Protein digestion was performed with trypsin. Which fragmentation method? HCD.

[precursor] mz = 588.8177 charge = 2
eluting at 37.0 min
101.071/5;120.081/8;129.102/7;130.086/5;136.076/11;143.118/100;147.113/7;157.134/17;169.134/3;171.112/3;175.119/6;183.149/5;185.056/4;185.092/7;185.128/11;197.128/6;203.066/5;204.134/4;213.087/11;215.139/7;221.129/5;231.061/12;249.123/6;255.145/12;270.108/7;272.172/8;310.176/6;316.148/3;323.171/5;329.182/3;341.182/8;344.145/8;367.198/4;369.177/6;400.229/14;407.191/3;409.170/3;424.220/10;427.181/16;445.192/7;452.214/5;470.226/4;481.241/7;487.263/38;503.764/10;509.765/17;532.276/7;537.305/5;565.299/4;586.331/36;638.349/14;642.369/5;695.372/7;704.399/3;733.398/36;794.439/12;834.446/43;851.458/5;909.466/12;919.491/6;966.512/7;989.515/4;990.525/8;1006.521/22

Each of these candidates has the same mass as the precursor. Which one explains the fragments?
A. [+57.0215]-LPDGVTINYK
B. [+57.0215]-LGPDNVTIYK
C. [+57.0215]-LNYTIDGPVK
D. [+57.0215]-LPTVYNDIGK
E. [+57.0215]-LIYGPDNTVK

Best fit: A
The b and y ions that match come to 10 for A, 5 for B, 4 for C, 6 for D and 4 for E.

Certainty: fairly high
Ions assigned: 129.10 y1-H2O+; 130.09 y1-NH3+; 136.08 Y immonium; 143.12 a1+; 147.11 y1+; 171.11 b1+; 270.11 internal-PDG; 310.18 y2+; 329.18 internal-TIN; 369.18 internal-PDGV; 407.19 y3-NH3+; 424.22 y3+; 470.23 internal-PDGVT; 503.76 y9++; 537.31 y4+; 638.35 y5+; 794.44 y7+; 909.47 y8+; 1006.52 y9+